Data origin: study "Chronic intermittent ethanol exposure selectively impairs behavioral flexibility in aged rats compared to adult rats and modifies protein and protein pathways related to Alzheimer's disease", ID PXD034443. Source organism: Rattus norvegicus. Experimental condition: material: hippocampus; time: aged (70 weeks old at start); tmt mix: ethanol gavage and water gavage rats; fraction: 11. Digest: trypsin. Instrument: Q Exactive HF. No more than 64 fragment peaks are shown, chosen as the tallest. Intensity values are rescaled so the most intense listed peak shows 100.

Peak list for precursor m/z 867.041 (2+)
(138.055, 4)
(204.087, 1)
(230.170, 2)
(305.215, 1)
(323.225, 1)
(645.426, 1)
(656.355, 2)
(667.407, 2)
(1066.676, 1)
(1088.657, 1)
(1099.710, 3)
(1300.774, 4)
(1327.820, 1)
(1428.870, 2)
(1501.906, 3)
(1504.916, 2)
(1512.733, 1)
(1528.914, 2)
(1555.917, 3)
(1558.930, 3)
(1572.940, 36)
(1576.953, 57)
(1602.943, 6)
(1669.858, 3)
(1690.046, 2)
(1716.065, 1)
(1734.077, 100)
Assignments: y3 = 645.426, y6 = 1327.820, b3 = 656.355, b4 = 1088.657, cleaved tag = 305.215
Candidates, best first:
- (+304.21)-TVEK(+304.21)PPK(+304.21) with a sodium ion in place of a proton (+21.982 Da) (unlocalised) (prob. 0.40)